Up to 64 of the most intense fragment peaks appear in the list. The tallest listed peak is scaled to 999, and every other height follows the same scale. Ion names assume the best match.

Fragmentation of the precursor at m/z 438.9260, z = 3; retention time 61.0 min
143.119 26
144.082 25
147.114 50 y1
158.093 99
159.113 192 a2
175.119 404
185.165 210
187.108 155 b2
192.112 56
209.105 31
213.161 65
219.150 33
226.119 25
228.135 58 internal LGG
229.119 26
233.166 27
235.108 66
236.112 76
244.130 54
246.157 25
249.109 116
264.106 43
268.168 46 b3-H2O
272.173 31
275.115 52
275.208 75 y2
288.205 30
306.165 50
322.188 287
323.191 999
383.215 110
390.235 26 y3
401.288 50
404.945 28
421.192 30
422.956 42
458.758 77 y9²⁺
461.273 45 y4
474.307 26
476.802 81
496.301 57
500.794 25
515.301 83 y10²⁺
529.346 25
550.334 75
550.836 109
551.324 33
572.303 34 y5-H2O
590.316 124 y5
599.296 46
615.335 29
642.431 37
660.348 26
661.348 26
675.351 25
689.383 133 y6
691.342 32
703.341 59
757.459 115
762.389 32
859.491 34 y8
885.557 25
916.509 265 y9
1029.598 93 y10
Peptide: VSVLGGLVEADKK
Posterior probability: 0.99
Mods: none
Elemental formula: C58H103N15O19
Calculated monoisotopic mass: 1313.7555 Da
Mass error: +0.5 ppm
Matched intensity: 27%
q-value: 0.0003
Protein: Photosystem-II repair protein (REP27, A1YSB4)
Protein's organism: Chlamydomonas reinhardtii
Observed mass: 1313.756 Da

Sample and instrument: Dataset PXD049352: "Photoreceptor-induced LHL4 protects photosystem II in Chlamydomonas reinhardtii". Sample organism: Chlamydomonas reinhardtii. The peptides result from digestion with trypsin. Analysis was carried out on Orbitrap Exploris 480.